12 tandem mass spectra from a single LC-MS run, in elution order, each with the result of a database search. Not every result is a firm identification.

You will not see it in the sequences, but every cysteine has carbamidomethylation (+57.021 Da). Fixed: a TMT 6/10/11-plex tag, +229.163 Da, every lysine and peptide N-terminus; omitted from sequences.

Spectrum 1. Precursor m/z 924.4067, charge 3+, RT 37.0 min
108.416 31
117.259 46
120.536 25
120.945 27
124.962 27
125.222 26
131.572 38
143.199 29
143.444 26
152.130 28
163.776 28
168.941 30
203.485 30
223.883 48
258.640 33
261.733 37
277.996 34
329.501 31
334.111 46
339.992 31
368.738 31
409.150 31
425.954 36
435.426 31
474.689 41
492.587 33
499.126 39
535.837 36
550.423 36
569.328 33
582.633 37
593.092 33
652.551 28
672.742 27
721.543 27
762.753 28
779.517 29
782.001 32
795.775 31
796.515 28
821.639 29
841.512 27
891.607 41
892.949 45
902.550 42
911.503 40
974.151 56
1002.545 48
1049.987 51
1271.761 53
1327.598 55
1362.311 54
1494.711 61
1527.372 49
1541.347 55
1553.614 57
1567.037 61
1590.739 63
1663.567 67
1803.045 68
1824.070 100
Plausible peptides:
* GGGGGGYAM(+15.99)NGGPPQSYSQPNMGNDR, probability 0.40
* GGGGGGYAMNGGPPQSYSQPNM(+15.99)GNDR, probability 0.15
Peaks accounted for, assuming the first: b16 = 1590.739

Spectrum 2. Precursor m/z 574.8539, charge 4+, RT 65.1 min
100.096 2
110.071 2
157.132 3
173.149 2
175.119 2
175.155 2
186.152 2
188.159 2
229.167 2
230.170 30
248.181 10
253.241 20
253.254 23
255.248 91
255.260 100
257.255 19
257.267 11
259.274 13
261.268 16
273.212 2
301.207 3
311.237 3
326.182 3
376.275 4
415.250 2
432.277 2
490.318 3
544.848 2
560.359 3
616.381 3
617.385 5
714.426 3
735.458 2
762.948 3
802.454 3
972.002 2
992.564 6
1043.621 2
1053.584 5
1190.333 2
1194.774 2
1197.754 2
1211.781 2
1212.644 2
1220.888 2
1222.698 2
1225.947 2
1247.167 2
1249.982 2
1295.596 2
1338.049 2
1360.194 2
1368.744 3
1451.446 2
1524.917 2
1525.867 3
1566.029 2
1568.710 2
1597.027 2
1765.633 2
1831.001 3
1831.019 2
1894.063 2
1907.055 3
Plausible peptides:
* AGGKPGPGQGPSKGGK, probability 0.80
Peaks accounted for: whole tag = 230.170, a1 = 273.212, b1 = 301.207, y1 = 376.275, b3 = 415.250, y3 = 490.318, y7²⁺ = 544.848, y11²⁺ = 714.426, y12²⁺ = 762.948

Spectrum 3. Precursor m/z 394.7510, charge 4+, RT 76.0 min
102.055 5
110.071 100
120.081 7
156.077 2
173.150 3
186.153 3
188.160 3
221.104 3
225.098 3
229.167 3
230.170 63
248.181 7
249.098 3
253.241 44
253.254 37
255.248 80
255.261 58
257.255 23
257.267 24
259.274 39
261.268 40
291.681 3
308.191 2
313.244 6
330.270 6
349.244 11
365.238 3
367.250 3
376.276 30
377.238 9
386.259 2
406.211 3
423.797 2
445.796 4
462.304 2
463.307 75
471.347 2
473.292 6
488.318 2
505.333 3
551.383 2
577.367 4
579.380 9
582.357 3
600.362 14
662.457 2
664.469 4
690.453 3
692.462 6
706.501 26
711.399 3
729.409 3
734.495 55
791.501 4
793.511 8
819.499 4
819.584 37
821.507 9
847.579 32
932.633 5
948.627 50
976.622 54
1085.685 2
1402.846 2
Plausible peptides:
* FKLEHSK, probability 0.90
Peaks accounted for: immonium E = 102.055, immonium H = 110.071, immonium F = 120.081, internal HS = 225.098, whole tag = 230.170, y3-H2O²⁺ = 291.681, a1 = 349.244, y1 = 376.276, b1 = 377.238, y2 = 463.307, internal KL = 471.347, y3-H2O = 582.357, y3 = 600.362, a2 = 706.501, y4-H2O = 711.399, y4 = 729.409, b2 = 734.495, a3 = 819.584, b3 = 847.579, a4 = 948.627, b4 = 976.622

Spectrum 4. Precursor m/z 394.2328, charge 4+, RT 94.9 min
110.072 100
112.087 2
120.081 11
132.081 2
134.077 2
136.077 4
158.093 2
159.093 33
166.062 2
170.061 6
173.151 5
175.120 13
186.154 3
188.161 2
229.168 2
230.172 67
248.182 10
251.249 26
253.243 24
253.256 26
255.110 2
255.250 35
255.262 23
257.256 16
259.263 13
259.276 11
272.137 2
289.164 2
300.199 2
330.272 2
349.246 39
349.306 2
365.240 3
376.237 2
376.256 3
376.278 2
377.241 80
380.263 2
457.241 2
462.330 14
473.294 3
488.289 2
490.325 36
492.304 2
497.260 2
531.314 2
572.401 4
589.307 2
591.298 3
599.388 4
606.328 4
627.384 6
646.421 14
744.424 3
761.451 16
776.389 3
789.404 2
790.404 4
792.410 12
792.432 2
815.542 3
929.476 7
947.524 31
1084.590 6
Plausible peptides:
* FLHWDKNR, probability 0.99
Protein's organism: Mytilus galloprovincialis
Peaks accounted for: immonium H = 110.072, immonium R-NH3 = 112.087, immonium F = 120.081, y1-NH3 = 158.093, immonium W = 159.093, y1 = 175.120, whole tag = 230.172, y2-NH3 = 272.137, y2 = 289.164, a1 = 349.246, b1 = 377.241, a2 = 462.330, internal DK = 473.294, b2 = 490.325, a3 = 599.388, b3 = 627.384, y3 = 646.421, y4-NH3 = 744.424, y4 = 761.451, y5 = 947.524, y6 = 1084.590

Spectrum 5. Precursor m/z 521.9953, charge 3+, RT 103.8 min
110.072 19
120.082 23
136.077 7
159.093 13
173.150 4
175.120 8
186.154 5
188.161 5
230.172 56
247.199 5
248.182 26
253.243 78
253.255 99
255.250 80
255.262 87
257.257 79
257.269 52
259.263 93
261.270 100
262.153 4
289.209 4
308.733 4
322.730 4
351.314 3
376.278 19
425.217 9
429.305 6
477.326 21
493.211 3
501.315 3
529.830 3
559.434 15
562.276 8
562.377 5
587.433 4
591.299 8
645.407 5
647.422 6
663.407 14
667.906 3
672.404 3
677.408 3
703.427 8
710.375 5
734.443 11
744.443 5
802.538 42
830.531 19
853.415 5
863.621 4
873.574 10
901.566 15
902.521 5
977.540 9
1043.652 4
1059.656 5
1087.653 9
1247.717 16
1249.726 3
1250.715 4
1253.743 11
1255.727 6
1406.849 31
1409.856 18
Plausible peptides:
* KGWAWTK, probability 0.90
Peaks accounted for: immonium W = 159.093, whole tag = 230.172, b2²⁺ = 322.730, y1 = 376.278, y2 = 477.326, a1 = 559.434, b1 = 587.433, y3 = 663.407, y4 = 734.443, a3 = 802.538, b3 = 830.531, a4 = 873.574, b4 = 901.566, y5-H2O = 902.521, y6 = 977.540, a5 = 1059.656, b5 = 1087.653

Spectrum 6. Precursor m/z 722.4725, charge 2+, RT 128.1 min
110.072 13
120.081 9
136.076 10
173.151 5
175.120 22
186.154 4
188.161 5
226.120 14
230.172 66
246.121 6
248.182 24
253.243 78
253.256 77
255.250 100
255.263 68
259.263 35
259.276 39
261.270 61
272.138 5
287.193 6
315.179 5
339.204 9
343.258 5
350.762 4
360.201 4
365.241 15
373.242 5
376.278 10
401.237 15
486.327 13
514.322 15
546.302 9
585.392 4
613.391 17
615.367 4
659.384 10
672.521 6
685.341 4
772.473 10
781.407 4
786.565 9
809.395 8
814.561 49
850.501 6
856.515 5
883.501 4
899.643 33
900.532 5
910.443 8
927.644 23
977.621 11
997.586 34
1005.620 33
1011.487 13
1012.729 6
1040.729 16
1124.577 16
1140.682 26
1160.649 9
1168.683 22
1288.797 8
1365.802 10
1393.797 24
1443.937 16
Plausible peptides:
* LTNGLQLVK, probability 0.30
* GLNVLKWR, probability 0.05
Peaks accounted for, assuming the first: whole tag = 230.172, b1 = 343.258, y1 = 376.278, b4 = 615.367, b6 = 856.515, precursor = 1443.937

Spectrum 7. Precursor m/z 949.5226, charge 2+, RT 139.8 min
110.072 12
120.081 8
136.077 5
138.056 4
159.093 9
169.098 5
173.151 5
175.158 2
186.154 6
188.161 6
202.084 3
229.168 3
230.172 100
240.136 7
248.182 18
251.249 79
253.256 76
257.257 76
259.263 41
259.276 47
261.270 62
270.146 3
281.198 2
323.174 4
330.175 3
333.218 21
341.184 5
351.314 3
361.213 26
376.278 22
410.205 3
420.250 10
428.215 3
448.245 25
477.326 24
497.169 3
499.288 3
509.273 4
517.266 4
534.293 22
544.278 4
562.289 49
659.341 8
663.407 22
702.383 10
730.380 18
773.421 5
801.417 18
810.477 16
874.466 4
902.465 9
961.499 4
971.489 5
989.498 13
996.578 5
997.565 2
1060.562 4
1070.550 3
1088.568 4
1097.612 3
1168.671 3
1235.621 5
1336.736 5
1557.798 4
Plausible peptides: no confident match

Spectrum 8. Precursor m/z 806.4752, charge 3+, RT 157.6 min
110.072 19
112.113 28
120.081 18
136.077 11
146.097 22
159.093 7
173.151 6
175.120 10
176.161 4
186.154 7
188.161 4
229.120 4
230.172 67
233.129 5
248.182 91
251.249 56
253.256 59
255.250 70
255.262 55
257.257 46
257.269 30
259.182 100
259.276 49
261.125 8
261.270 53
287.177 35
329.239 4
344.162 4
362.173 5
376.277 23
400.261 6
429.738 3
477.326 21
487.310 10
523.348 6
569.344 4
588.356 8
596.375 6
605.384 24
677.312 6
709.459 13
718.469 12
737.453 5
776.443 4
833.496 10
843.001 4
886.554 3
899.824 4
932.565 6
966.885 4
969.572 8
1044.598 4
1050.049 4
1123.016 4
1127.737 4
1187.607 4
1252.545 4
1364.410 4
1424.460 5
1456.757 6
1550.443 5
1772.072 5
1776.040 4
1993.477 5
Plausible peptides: none found

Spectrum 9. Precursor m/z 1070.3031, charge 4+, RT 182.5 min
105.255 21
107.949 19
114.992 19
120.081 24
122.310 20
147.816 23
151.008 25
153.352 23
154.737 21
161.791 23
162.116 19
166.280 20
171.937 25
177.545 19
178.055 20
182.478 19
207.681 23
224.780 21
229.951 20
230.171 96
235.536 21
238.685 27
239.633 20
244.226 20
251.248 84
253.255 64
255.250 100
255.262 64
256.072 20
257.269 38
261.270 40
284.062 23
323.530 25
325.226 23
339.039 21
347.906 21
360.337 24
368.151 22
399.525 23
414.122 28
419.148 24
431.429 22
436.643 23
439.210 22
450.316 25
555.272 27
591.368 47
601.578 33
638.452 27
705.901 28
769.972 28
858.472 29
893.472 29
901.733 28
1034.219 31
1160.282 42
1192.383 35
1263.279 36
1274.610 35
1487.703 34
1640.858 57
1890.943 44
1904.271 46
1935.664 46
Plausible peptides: unassigned

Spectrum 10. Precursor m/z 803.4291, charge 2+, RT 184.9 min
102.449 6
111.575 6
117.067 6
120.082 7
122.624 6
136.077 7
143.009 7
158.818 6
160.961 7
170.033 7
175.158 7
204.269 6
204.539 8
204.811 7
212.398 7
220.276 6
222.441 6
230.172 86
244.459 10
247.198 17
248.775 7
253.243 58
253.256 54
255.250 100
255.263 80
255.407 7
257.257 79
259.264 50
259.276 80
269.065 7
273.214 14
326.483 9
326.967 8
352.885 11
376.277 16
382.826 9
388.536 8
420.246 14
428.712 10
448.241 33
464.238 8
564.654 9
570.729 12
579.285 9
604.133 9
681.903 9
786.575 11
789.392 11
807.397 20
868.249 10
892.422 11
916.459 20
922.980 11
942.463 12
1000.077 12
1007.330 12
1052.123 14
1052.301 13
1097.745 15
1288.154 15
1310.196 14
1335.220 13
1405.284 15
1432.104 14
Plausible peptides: unknown

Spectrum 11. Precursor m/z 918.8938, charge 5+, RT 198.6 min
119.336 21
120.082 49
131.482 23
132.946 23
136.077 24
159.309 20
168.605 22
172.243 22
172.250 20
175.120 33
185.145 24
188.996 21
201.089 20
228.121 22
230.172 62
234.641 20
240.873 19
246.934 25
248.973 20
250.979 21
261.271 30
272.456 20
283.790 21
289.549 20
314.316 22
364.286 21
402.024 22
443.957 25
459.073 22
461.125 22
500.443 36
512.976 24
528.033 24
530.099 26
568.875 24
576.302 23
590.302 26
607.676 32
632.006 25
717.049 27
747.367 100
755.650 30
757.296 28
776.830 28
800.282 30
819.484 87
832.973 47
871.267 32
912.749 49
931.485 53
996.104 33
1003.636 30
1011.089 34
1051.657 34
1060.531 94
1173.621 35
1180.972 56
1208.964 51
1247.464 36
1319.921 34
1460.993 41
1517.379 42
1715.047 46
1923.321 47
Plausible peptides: not identified

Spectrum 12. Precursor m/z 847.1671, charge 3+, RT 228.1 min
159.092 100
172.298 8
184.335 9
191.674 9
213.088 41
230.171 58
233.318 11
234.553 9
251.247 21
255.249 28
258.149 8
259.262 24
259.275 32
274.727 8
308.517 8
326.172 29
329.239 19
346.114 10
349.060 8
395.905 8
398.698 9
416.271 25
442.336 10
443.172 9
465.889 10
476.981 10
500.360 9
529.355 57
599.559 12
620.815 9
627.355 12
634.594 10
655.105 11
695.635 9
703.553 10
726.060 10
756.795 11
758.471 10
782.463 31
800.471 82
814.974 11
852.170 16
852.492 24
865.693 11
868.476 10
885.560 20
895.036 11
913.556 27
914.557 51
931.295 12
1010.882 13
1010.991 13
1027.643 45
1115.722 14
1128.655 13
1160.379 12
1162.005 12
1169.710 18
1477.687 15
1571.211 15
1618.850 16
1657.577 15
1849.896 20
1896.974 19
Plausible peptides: unknown

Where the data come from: The analysed material came from Mytilus galloprovincialis. Conditions of this sample: material: oocytes; multiplexed conditions: seawater control, DMSO 1.5 M, ethylene glycol 1.5 M, each cryoprotectant with flash freezing or monitored slow freezing; fraction: 8. Digestion enzyme: trypsin. Spectra were acquired on LTQ Orbitrap Elite.